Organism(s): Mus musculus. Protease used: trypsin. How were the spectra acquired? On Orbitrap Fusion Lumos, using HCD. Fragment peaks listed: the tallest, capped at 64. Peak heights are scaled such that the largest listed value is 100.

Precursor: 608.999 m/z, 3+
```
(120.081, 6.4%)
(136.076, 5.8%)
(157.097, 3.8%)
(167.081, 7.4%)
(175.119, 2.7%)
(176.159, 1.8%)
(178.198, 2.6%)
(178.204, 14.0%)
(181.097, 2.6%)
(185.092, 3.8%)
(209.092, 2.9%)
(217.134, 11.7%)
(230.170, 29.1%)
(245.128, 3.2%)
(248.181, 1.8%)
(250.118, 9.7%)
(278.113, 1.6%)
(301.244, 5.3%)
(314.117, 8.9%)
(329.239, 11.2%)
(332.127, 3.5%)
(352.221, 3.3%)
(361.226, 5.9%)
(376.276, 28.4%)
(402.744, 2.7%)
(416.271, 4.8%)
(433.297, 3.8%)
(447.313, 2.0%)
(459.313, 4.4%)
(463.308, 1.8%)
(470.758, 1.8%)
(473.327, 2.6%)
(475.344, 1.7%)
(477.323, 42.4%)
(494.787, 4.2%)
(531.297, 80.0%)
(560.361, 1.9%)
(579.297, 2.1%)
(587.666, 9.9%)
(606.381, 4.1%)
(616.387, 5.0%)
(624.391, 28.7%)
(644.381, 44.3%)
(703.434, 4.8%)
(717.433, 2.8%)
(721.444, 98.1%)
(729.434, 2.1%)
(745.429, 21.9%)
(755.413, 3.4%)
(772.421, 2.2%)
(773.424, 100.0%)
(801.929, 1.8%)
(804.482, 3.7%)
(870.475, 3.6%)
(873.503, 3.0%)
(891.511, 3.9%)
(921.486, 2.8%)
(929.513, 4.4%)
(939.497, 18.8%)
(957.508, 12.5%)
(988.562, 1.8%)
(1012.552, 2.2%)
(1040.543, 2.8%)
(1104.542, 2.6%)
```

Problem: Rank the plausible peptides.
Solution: (tmt)-VSDIEPSM(ox)PFTK(tmt) - almost certain, 99%

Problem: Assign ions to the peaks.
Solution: Imm-F at 120.081; internal-PS-CO at 157.097; internal-PS-H2O at 167.081; internal-PS at 185.092; internal-PF-CO at 217.134; tag ion at 230.170; internal-PF at 245.128; a1 at 301.244; internal-PSM(ox)-H2O at 314.117; b1 at 329.239; internal-PSM(ox) at 332.127; y4-H2O++ at 352.221; y4++ at 361.226; y1 at 376.276; b2 at 416.271; y2-H2O at 459.313; y2 at 477.323; b3 at 531.297; precursor-CH4SO+++ at 587.666; y3-H2O at 606.381; a4 at 616.387; y3 at 624.391; b4 at 644.381; y4-H2O at 703.434; y4 at 721.444; a5 at 745.429; b5-H2O at 755.413; b5 at 773.424; y5-CH4SO at 804.482; b6 at 870.475; y6-CH4SO at 891.511; a7 at 929.513; b7-H2O at 939.497; b7 at 957.508; y7-CH4SO at 988.562; b8-CH4SO at 1040.543; b8 at 1104.542

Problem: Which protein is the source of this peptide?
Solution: Presequence protease, mitochondrial (Pitrm1, Q8K411), residues 562 to 573.

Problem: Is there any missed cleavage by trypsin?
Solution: No missed sites.